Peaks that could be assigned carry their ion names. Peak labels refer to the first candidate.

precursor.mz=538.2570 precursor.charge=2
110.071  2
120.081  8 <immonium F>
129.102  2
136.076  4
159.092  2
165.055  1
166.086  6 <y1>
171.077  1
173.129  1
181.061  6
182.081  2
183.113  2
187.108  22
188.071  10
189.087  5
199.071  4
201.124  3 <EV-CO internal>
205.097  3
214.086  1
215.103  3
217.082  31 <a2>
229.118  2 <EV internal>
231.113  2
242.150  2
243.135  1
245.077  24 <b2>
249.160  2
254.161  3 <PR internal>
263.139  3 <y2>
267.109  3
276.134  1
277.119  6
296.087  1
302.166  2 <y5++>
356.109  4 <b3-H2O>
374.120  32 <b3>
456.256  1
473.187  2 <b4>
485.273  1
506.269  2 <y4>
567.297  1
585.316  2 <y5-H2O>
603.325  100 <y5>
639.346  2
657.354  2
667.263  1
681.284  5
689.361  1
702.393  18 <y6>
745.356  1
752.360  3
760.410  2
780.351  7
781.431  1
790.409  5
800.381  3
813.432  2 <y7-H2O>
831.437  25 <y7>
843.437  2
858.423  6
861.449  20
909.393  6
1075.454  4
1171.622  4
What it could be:
1. DEEVPRSPF: 99%
Calculated monoisotopic mass: 1074.4982 Da
Mass error: +1.2 ppm
Bond coverage: 6 of 8
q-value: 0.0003
Protein match: Filamin-A (FLNA, P21333)
Location: 1527-1535
Species: Homo sapiens
Neutral mass: 1074.499 Da
Order not fixed by the main ion series: D1-E2, R6-S7

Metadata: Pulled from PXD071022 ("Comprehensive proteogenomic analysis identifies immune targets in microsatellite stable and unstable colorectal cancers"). Species sampled: Homo sapiens. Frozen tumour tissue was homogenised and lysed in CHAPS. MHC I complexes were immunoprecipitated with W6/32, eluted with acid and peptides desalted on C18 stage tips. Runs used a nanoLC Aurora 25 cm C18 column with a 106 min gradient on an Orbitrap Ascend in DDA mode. Sample conditions: material: primary tumor tissue (large intestine); clinical group: colorectal adenocarcinoma; extract: HLA class I peptides (W6/32 immunoprecipitation). Digestion protocol: none (no protease). Acquisition instrument: Orbitrap Ascend.